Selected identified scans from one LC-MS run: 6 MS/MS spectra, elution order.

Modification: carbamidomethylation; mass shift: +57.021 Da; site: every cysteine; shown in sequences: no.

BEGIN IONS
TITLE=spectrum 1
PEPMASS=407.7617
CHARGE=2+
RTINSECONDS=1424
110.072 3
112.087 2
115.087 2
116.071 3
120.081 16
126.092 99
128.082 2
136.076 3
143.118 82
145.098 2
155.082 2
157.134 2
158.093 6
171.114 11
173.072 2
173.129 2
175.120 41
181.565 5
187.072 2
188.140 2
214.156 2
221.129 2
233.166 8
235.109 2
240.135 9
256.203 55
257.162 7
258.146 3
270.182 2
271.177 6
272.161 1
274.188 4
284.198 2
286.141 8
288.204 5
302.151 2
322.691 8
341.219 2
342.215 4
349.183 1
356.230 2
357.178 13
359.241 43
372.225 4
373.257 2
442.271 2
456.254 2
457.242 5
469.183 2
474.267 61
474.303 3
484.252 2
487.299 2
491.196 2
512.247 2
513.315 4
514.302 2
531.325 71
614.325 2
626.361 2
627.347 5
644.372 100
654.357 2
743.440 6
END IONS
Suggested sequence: K(ac)IGTVVR (secure)
What each peak is:
- 126.092: Imm-K(ac)-NH3
- 143.118: a1
- 531.325: y5
- 256.203: a2
- 175.120: y1
- 240.135: GTV-H2O internal
- 257.162: y2-NH3
- 158.093: y1-NH3
- 513.315: y5-H2O
- 274.188: y2
- 474.303: y4
- 258.146: GTV internal
- 341.219: b3
- 112.087: Imm-R-NH3
- 514.302: y5-NH3
- 373.257: y3
- 284.198: b2
- 356.230: y3-NH3
- 442.271: b4
- 272.161: IGT internal

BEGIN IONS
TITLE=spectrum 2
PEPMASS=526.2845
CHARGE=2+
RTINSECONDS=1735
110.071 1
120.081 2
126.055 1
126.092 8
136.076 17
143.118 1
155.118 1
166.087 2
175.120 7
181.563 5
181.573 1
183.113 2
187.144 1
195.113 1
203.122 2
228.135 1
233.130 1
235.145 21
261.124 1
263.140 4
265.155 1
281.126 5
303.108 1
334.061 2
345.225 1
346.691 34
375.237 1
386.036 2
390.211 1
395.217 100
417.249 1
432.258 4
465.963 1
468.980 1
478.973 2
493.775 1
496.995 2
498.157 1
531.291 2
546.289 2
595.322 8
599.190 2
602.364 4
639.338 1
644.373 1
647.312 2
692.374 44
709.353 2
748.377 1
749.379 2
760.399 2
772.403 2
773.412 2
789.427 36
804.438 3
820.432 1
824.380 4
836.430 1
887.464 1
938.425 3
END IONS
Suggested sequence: YVPPYSK(ac)R (secure)
What each peak is:
- 395.217: y6²⁺
- 692.374: y5
- 789.427: y6
- 346.691: y5²⁺
- 235.145: a2
- 136.076: Imm-Y
- 595.322: y4
- 126.092: Imm-K(ac)-NH3
- 175.120: y1
- 432.258: y3
- 263.140: b2
- 772.403: y6-NH3
- 143.118: Imm-K(ac)
- 345.225: y2
- 261.124: PY internal
- 195.113: PP internal
- 233.130: PY-CO internal

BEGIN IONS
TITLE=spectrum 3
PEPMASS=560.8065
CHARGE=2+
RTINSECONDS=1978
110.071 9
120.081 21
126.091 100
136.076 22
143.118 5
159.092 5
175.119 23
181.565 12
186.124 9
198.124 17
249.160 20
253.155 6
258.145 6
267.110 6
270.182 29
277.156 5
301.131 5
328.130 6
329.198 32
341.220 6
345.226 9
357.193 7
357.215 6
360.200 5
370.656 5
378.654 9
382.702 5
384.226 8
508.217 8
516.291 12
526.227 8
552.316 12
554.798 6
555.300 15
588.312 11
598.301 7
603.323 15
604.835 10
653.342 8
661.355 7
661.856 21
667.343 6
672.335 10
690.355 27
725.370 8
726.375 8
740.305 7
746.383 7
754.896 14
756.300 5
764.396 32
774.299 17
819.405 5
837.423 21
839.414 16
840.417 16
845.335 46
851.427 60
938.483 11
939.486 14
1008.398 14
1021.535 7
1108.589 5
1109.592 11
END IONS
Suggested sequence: VK(ac)SPDTLYR (secure)
What each peak is:
- 126.091: Imm-K(ac)-NH3
- 851.427: y7
- 764.396: y6
- 270.182: b2
- 175.119: y1
- 136.076: Imm-Y
- 552.316: y4
- 746.383: y6-H2O
- 1021.535: y8
- 667.343: y5
- 357.215: b3
- 253.155: b2-NH3
- 382.702: y6²⁺
- 143.118: Imm-K(ac)

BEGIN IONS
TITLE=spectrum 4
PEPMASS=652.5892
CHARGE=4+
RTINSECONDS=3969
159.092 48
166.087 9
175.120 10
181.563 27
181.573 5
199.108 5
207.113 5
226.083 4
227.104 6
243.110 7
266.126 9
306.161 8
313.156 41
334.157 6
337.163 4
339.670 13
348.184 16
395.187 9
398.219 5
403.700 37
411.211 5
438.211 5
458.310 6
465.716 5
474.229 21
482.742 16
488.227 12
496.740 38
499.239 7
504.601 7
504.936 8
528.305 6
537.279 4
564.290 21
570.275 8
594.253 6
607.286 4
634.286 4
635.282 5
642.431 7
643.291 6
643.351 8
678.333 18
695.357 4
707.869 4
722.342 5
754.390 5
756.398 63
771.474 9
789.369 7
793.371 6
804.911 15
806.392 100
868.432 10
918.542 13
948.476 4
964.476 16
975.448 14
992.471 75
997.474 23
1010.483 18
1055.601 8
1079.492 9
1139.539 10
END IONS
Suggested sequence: FIHLDQNEVPETEHFEAIIK(ac)R (secure)
What each peak is:
- 756.398: y12²⁺
- 997.474: b8
- 918.542: y7
- 175.120: y1
- 868.432: b7
- 771.474: y6
- 643.351: y10²⁺
- 1055.601: y8
- 504.936: y12³⁺+i
- 499.239: b8²⁺
- 642.431: y5
- 504.601: y12³⁺
- 528.305: y8²⁺
- 458.310: y3
- 594.253: PETEH internal
- 398.219: b3
- 754.390: b6
- 707.869: y11²⁺

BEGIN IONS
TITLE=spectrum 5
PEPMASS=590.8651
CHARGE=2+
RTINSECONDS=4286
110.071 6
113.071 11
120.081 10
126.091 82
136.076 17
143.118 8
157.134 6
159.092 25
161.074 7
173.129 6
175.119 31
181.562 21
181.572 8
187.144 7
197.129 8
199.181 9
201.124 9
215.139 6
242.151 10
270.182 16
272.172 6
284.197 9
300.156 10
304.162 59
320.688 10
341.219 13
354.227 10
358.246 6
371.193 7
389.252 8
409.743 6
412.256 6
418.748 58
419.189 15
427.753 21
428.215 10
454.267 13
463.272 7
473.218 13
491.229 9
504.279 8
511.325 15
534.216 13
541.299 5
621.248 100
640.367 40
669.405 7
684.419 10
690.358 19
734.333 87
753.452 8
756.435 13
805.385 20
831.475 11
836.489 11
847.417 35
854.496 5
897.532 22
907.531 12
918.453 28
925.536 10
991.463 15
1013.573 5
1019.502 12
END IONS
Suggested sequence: LK(ac)NVLLWPR (probable)
What each peak is:
- 126.091: Imm-K(ac)-NH3
- 175.119: y1
- 159.092: Imm-W
- 897.532: y7
- 684.419: y5
- 284.197: b2
- 143.118: Imm-K(ac)
- 272.172: y2

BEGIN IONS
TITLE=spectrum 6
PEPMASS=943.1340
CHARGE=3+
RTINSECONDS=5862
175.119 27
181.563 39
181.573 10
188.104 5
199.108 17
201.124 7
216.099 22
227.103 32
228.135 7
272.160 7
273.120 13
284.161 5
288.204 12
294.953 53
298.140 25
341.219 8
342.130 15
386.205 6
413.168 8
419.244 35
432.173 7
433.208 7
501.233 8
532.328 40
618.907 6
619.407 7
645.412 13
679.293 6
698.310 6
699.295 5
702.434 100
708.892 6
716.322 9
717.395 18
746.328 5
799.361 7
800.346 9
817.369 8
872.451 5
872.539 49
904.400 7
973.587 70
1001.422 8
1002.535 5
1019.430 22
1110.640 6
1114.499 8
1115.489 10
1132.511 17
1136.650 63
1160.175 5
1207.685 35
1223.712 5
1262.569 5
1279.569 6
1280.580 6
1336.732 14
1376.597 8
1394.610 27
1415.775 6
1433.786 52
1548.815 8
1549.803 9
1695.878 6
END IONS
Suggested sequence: NTGIDSQTSDIFDPEAYTK(ac)GIIMLR (secure)
What each peak is:
- 702.434: y6
- 973.587: y8
- 1136.650: y9
- 1433.786: y12
- 872.539: y7
- 532.328: y4
- 1207.685: y10
- 419.244: y3
- 227.103: PE internal
- 175.119: y1
- 1394.610: b13
- 298.140: PEA internal
- 1019.430: b10
- 216.099: b2
- 717.395: y12²⁺
- 199.108: PE-CO internal
- 1132.511: b11
- 342.130: DPE internal
- 1336.732: y11
- 273.120: b3
- 645.412: y5
- 288.204: y2
- 1115.489: b11-NH3
- 800.346: b8-NH3
- 716.322: b7
- 817.369: b8
- 1114.499: b11-H2O
- 1548.815: y13
- 501.233: b5
- 413.168: DPEA internal
- 1001.422: b10-H2O
- 1376.597: b13-H2O
- 341.219: K(ac)GI internal
- 799.361: b8-H2O
- 272.160: TK(ac) internal
- 904.400: b9
- 432.173: DSQT internal
- 228.135: K(ac)G internal
- 386.205: b4
- 1415.775: y12-H2O
- 1695.878: y14
- 698.310: b7-H2O
- 188.104: a2
- 699.295: b7-NH3

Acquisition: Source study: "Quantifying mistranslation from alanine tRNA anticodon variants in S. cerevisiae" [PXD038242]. The sample comes from Saccharomyces cerevisiae. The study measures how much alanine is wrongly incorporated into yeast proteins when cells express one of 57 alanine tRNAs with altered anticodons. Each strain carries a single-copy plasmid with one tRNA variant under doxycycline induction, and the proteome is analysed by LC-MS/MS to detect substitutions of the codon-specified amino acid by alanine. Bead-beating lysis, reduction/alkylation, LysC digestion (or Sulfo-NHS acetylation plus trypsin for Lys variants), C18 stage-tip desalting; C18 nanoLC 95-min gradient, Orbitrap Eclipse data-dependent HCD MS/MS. Conditions of this sample: material: cells; medium: medium lacking leucine and uracil. The proteins had been digested by trypsin. The fragmentation method was HCD, and the measurements were made on Orbitrap Eclipse.